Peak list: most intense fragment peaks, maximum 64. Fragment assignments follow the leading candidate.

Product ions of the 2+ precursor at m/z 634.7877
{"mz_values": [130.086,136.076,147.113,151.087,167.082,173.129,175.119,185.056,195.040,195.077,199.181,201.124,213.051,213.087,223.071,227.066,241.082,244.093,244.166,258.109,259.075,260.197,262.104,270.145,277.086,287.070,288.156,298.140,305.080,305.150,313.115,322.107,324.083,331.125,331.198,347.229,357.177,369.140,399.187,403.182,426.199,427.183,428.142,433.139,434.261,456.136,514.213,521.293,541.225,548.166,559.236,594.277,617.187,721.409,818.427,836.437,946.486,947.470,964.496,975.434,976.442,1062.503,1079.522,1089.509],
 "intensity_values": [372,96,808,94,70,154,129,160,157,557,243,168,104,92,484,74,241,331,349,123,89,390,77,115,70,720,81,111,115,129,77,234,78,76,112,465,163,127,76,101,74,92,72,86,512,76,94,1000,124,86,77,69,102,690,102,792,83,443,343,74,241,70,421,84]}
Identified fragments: 147.113 -> y1, 260.197 -> y2, 347.229 -> y3, 434.261 -> y4, 521.293 -> y5, 721.409 -> y7, 836.437 -> y8, 964.496 -> y9, 1079.522 -> y10, 305.080 -> b2, 433.139 -> b3, 548.166 -> b4, 130.086 -> y1-NH3, 818.427 -> y8-H2O, 946.486 -> y9-H2O, 947.470 -> y9-NH3, 1062.503 -> y10-NH3, 241.082 -> b2-CH4SO, 287.070 -> b2-H2O, 369.140 -> b3-CH4SO, 617.187 -> b5-H2O, 277.086 -> a2, 173.129 -> internal SL-CO, 201.124 -> internal SL, 244.093 -> internal DQ, 262.104 -> internal SSS, 270.145 -> internal SLS-H2O, 288.156 -> internal SLS, 313.115 -> internal QDS-H2O, 331.125 -> internal QDS, 403.182 -> internal DSLS
Proposed peptides:
1. [Acetyl]-M[Oxidation]DQDSLSSSLK [99%]
PTMs: acetylation on the N-terminus and oxidation on M1
Formula: C50H85N13O23S
Calculated monoisotopic mass: 1267.5602 Da
Intensity explained: 66%
Organism: Homo sapiens
Observed mass: 1267.561 Da
Order taken from the database: S5-L6

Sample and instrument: Derived from Homo sapiens. Sample details: clinical group: histologically normal; time: fetal; material: ovary; extract: SDS-PAGE gel protein fractionation; method: gel fractionation, LTQ Orbitrap Velos; fraction: 15. The digesting enzyme was trypsin. Precursors were fragmented using HCD.